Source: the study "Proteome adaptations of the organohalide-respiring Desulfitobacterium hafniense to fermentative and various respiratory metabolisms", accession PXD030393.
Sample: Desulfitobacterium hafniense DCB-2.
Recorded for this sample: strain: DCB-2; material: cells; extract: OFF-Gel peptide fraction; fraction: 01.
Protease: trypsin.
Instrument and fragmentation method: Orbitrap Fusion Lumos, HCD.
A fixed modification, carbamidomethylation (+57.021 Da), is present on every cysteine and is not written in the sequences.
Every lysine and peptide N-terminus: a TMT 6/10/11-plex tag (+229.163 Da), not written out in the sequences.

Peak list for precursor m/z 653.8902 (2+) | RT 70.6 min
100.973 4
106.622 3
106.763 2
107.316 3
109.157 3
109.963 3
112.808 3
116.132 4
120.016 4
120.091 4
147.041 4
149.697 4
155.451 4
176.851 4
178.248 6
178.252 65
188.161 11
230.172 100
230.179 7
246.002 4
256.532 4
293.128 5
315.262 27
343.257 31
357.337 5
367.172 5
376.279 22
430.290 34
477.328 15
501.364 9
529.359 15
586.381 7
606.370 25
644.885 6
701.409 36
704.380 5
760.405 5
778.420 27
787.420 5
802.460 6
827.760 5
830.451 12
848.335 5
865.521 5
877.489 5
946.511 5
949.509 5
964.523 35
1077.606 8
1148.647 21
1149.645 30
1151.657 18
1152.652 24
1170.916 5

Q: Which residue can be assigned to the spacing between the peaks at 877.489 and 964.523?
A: A gap of 87.034 fits serine (S), residue mass 87.032.

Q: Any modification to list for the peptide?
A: Modifications to report: none.

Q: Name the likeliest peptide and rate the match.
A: LSVGDETK - 99%

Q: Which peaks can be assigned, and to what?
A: cleaved tag at 230.172, a1 at 315.262, b1 at 343.257, y1 at 376.279, b2 at 430.290, y2 at 477.328, a3 at 501.364, b3 at 529.359, b4 at 586.381, y3 at 606.370, precursor-H2O^2+ at 644.885, b5 at 701.409, y5-H2O at 760.405, y5 at 778.420, a6 at 802.460, b6 at 830.451, y6 at 877.489, y7-H2O at 946.511, y7 at 964.523

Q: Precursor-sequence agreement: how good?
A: Taking 653.8846 as the calculated m/z, the error equals +8.6 ppm.

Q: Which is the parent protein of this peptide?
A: Oxidoreductase FAD/NAD(P)-binding domain protein (Dhaf_3502, B8FQ59), residues 229 to 236.

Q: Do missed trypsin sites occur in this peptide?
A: Missed sites: 0.

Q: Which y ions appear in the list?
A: y1, y2, y3, y5, y6 and y7.